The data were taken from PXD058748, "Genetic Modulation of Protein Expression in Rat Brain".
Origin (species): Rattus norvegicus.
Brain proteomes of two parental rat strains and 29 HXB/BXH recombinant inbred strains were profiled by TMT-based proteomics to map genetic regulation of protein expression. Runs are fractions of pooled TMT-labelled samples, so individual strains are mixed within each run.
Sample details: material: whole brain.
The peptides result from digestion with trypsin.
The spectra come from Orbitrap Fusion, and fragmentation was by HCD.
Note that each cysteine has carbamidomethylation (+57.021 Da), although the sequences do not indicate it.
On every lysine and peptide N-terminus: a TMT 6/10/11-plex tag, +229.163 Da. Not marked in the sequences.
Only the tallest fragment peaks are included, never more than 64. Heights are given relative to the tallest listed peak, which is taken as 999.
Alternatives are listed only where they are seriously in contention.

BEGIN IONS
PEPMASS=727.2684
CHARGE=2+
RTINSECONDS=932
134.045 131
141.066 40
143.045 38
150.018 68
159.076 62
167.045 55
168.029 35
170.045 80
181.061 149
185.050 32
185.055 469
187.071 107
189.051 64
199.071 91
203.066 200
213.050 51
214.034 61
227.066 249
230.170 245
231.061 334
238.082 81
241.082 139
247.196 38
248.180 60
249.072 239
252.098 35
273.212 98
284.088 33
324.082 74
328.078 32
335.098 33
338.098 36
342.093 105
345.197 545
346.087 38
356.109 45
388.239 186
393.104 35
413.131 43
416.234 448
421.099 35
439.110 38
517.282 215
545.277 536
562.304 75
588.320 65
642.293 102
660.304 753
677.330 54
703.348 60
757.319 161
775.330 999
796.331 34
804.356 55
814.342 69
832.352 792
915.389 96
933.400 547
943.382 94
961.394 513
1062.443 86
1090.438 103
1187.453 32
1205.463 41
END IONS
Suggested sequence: DAEDDGEEDDD (0.99)
Molecular formula: C52[13C]4H81N12[15N]O32
Precursor error: +0.5 ppm
Intensity explained: 71%
Cleavages seen: 10 of 10
Source protein: Acidic leucine-rich nuclear phosphoprotein 32 family member E (Anp32e, Q5XIE0)
Residues: 248-258
Taxon: Rattus norvegicus
Neutral mass: 1452.522 Da
What each peak is: 134.045 [y1+], 159.076 [internal-GE-CO], 187.071 [internal-GE], 230.170 [tag ion], 231.061 [y2-H2O+], 249.072 [y2+], 345.197 [b1+], 346.087 [y3-H2O+], 388.239 [a2+], 416.234 [b2+], 517.282 [a3+], 545.277 [b3+], 642.293 [b4-H2O+], 660.304 [b4+], 757.319 [b5-H2O+], 775.330 [b5+], 804.356 [a6+], 814.342 [b6-H2O+], 832.352 [b6+], 933.400 [a7+], 943.382 [b7-H2O+], 961.394 [b7+], 1062.443 [a8+], 1090.438 [b8+], 1187.453 [b9-H2O+], 1205.463 [b9+]